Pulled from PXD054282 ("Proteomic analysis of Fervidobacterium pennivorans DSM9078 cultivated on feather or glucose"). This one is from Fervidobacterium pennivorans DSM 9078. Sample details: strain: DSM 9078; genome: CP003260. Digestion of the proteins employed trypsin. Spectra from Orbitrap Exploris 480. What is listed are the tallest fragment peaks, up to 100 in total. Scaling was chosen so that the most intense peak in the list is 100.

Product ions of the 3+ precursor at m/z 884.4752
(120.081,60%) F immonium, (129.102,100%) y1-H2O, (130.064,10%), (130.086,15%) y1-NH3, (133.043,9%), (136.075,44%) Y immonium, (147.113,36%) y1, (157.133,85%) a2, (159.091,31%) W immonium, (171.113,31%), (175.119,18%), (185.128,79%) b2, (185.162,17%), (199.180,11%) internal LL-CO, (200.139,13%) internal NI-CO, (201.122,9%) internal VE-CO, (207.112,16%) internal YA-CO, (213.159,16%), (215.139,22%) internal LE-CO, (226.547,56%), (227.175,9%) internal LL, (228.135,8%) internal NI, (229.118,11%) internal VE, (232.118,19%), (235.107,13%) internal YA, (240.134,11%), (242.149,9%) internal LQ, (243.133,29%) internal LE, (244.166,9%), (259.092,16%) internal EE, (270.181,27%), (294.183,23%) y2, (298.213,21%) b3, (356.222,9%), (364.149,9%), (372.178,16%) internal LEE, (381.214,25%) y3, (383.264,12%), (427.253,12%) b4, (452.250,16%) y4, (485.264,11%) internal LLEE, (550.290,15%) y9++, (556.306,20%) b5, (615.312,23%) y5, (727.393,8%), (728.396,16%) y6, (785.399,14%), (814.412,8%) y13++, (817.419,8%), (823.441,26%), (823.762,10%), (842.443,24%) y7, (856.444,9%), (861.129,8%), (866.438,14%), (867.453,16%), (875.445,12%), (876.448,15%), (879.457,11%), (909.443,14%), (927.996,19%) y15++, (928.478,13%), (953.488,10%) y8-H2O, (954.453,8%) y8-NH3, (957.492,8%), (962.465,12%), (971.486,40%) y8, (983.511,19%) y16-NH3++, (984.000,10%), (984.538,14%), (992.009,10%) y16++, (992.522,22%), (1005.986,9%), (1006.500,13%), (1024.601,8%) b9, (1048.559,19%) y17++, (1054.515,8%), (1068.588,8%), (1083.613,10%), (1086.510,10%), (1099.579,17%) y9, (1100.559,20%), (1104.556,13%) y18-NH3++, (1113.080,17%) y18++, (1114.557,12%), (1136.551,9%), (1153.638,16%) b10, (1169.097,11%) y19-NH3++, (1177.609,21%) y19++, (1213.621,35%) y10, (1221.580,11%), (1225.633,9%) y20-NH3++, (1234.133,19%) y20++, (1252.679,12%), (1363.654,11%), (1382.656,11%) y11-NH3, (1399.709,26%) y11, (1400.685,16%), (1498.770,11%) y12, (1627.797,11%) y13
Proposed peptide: ALLEELQKVEVWNKENIYASFK
Probability correct: 0.99
Could also be: none in contention
Molecular formula: C123H191N29O36; Precursor error: +1.2 ppm; Intensity explained: 65%; Backbone bonds with an ion: 19 of 21; Protein: Glutamate--tRNA ligase (gltX, H9UAR2); Order not shown by the fragments: A1-L2, K8-V9